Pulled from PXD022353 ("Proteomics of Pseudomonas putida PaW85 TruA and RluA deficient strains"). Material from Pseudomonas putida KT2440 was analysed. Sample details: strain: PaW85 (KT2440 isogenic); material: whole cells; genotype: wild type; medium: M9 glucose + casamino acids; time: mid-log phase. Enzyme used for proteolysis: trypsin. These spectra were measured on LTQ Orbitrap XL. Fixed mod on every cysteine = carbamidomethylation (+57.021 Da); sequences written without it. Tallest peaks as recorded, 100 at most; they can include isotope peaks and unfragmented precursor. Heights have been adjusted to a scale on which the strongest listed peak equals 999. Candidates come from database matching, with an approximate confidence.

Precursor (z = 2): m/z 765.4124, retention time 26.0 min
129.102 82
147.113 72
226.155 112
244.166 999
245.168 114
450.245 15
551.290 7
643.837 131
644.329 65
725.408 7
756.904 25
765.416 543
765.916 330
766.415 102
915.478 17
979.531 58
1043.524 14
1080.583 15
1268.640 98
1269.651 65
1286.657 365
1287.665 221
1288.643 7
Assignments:
- y1, 147.113
- y2, 244.166
- y8, 979.531
- y9, 1080.583
- b4, 450.245
- b5, 551.290
- b8, 915.478
- b11, 1286.657
- b11++, 643.837
- y1-H2O, 129.102
- y2-H2O, 226.155
- b11-H2O, 1268.640
- prec-NH3++, 756.904
- prec++, 765.416
- y2 iso1, 245.168
- prec++ iso1, 765.916
- prec++ iso2, 766.415
- b11-H2O iso1, 1269.651
- b11 iso1, 1287.665
Peptide: IAQHTHNLQKDPK
Confidence: 0.99
PTMs: none
Elemental formula: C66H108N22O20
Error: -0.5 ppm
Explained intensity: 97%
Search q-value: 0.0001
Species: Pseudomonas putida
Observed mass: 1528.810 Da